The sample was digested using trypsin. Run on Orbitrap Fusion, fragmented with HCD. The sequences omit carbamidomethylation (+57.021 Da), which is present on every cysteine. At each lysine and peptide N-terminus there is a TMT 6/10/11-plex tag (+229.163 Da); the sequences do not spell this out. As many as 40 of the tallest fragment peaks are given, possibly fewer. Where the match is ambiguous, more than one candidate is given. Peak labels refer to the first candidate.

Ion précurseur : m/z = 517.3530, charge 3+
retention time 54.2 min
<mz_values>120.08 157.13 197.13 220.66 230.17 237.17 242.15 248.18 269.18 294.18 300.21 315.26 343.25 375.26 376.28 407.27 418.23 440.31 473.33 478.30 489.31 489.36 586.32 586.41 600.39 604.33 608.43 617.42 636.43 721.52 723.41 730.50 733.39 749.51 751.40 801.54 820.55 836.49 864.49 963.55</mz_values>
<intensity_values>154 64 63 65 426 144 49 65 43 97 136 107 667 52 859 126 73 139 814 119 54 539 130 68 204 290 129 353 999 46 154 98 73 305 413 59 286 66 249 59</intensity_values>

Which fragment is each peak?
376.28 = y1 +K, 489.36 = y2 +L, 617.42 = y3 +Q, 730.50 = y4 +I, 801.54 = y5 +A, 343.25 = b1 +L, 440.31 = b2 +P, 636.43 = b4 +PV, 749.51 = b5 +L, 820.55 = b6 +A, 600.39 = y3-NH3, 315.26 = a1, 608.43 = a4, 721.52 = a5, 197.13 = int PV, 242.15 = int IQ, 294.18 = int PPV, 407.27 = int PPVL, 478.30 = int PPVLA, 230.17 = tag ion

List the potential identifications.
LPPVLAIQLK
P(correct): 99%
Could also be: none close

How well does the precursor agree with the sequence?
theoretical_mz=517.3530; error=-0.1 ppm.

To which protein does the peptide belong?
ubiquitinyl hydrolase 1 (Usp9x, A0A0G2K2C7), residues 1794 to 1803.